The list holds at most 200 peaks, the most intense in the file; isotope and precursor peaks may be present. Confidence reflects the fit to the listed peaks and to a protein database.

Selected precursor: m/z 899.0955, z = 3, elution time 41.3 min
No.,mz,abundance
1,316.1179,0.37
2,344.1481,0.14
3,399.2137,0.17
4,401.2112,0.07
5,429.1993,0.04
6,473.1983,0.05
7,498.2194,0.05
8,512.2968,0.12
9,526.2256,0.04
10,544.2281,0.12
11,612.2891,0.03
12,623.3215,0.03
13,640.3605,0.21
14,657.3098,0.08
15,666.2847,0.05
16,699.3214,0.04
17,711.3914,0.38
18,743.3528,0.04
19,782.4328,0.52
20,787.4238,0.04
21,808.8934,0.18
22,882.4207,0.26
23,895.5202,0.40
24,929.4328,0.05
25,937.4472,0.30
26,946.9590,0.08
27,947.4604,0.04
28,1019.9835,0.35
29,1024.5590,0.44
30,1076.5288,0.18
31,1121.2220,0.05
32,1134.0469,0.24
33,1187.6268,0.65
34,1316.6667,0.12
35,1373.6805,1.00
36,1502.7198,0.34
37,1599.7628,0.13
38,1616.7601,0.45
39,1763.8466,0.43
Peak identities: b(3) (316.1179), int. DLD (344.1481), y(3) (399.2137), b(4) (429.1993), y(4) (512.2968), b(5)-H2O (526.2256), b(5) (544.2281), y(5)-NH3 (623.3215), y(5) (640.3605), b(6) (657.3098), y(6) (711.3914), y(13)-NH3++ (743.3528), y(7) (782.4328), y(14)++ (808.8934), y(15)++ (882.4207), y(8) (895.5202), y(16)-H2O++ (937.4472), y(17)++ (1019.9835), y(9) (1024.5590), y(18)++ (1076.5288), y(19)++ (1134.0469), y(10) (1187.6268), y(11) (1316.6667), y(12) (1373.6805), y(13) (1502.7198), y(14)-NH3 (1599.7628), y(14) (1616.7601), y(15) (1763.8466)
First choice: AEDLDLFQFNEGEYELAAQLHSR [secure]
Chemical formula: C119H175N31O41; Precursor error: +3.1 ppm; Explained intensity: 93%; Bond coverage: 17 of 22; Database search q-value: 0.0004

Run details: The sample was sourced from Arabidopsis thaliana. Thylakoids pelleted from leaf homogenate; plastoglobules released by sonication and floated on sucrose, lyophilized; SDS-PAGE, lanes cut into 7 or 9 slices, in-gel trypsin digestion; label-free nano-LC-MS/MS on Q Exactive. Experimental condition: strain: Col-0; time: 2.5 weeks growth; medium: soil, 16 hour photoperiod. The protease here was trypsin. The instrument in this experiment was Q Exactive.